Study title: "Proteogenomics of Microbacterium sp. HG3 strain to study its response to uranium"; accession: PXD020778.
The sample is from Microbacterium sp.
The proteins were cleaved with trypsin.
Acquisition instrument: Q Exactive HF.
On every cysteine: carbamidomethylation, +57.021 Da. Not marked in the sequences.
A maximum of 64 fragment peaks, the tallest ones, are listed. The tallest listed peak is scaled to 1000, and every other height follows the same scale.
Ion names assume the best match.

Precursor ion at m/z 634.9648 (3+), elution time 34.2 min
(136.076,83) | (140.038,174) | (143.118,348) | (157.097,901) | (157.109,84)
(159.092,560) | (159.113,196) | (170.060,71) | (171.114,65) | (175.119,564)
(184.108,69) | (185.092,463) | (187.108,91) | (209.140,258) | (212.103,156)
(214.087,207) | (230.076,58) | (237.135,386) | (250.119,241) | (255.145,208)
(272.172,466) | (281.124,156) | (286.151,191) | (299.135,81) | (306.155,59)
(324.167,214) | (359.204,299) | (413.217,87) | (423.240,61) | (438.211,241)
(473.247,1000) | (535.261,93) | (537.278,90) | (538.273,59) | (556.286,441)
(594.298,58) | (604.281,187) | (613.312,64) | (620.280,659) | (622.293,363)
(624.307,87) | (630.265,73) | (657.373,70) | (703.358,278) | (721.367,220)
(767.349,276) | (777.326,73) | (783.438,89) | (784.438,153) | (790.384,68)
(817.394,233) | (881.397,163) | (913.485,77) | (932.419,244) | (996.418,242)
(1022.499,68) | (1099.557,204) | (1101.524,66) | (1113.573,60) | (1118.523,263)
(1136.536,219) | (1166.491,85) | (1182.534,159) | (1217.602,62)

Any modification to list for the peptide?
Yes, report oxidation on M13.

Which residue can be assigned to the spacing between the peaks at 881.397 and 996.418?
Between the peaks lies a gap of 115.021, matching aspartate (D), for which the residue mass is 115.027.

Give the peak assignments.
- y1 +R, 175.119
- y2 +P, 272.172
- y3 +S, 359.204
- y4 +N, 473.247
- y5 +M[Oxidation], 620.280
- y6 +F, 767.349
- y7 +N, 881.397
- y8 +D, 996.418
- y10 +SV, 1182.534
- b2 +SP, 185.092
- b3 +N, 299.135
- b6 +SVH, 622.293
- b7 +V, 721.367
- b10 +SVD, 1022.499
- b11 +N, 1136.536
- y1-H2O, 157.109
- y2-NH3, 255.145
- y5-CH4SO, 556.286
- y7-CH4SO, 817.394
- y8-CH4SO, 932.419
- b3-H2O, 281.124
- b6-H2O, 604.281
- b7-H2O, 703.358
- b8-H2O, 790.384
- b11-H2O, 1118.523
- a2, 157.097
- a6, 594.298
- internal SV-CO, 159.113
- internal PN-CO, 184.108
- internal SV, 187.108
- internal VH-CO, 209.140
- internal PN, 212.103
- internal DN, 230.076
- internal VH, 237.135
- internal SVH-H2O, 306.155
- internal SVH, 324.167
- internal NSVH, 438.211
- internal PNSVH, 535.261

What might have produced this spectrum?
{"SPNSVHVSVDNFM[Oxidation]NSPR": 0.99}

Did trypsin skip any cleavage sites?
Zero missed sites.

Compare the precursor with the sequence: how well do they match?
The calculated m/z comes out at 634.9636, for an error of +1.9 ppm.